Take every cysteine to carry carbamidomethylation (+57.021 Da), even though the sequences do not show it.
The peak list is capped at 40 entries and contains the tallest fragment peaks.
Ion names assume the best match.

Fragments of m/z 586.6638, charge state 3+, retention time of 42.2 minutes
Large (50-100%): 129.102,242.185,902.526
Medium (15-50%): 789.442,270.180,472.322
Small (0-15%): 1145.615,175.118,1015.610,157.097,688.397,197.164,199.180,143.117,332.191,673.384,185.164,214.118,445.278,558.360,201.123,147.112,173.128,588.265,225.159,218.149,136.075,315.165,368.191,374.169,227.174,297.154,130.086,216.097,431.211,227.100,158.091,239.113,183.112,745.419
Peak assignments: 147.112 -> y1 +K, 218.149 -> y2 +A, 332.191 -> y3 +N, 445.278 -> y4 +I, 558.360 -> y5 +I, 673.384 -> y6 +D, 1145.615 -> y10, 157.097 -> b2 +VG, 214.118 -> b3 +G, 130.086 -> y1-NH3, 201.123 -> y2-NH3, 315.165 -> y3-NH3, 129.102 -> a2, 216.097 -> int. GAS, 374.169 -> int. PEF, 588.265 -> int. PEFVD
Candidate peptides: {"VGGASLKPEFVDIINAK": 0.99}
Modified residues: none
Monoisotopic mass: 1756.9723 Da
Share of listed intensity explained: 35%
Backbone bonds with an ion: 9 of 16
Order not fixed by the main ion series: V1-G2, A4-K7, P8-V11

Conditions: Peptides were generated by digestion with trypsin. Frag. method: HCD.